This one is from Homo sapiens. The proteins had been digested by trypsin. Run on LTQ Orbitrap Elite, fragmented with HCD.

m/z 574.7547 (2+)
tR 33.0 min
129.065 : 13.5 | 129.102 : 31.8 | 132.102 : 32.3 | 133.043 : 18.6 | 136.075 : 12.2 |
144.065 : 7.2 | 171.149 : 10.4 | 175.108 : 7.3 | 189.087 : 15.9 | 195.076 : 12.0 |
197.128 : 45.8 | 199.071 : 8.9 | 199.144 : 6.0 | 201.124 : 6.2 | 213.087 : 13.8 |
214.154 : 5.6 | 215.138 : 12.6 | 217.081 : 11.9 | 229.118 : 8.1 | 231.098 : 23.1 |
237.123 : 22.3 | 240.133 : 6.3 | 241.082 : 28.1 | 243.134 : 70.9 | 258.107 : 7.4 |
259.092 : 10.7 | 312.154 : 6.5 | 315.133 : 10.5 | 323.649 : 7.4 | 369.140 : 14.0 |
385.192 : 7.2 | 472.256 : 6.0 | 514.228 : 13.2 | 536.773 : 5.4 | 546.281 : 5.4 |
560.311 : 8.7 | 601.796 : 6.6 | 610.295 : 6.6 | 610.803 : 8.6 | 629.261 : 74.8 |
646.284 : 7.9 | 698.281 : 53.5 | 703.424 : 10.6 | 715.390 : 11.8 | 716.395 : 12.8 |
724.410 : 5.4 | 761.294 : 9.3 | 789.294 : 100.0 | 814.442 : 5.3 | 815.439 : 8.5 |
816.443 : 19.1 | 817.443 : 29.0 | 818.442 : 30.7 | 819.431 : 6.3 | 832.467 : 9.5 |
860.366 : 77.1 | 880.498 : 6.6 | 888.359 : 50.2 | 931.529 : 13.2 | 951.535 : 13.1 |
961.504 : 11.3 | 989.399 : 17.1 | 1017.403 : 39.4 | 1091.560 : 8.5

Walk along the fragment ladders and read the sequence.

The precursor appears at m/z 574.7547 with charge 2+; its neutral mass is 1147.495 Da.

b series, N-terminal residue first, counted from a proton (1.007):
b 385.192: +384.185 = unidentified residues
b 514.228: +129.036 = E
b 629.261: +115.033 = D
b 789.294: +160.033 = C(+57.02)
b 888.359: +99.065 = V
b 1017.403: +129.044 = E
Taking water and the last b ion from MH+ leaves 113.09 = L/I

Reading, N- to C-terminus: (384.185 Da)EDC(cam)VEL (unresolved stretches are given as masses). L stands for leucine or isoleucine, which have the same mass.

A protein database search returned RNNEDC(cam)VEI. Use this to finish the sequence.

384.185 Da is RNN, whose residues add up to 384.187.
Total: 1147.493 Da calculated, 1147.495 Da from the precursor.

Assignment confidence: 0.99
Marked peaks: b6 at 789.294, a7 at 860.366, b5 at 629.261, y2-18 at 243.134, b7 at 888.359, b8 at 1017.403, y1 at 132.102, imm(C(cam)) at 133.043, b4 at 514.228, b5^2+ at 315.133, a6 at 761.294, b3 at 385.192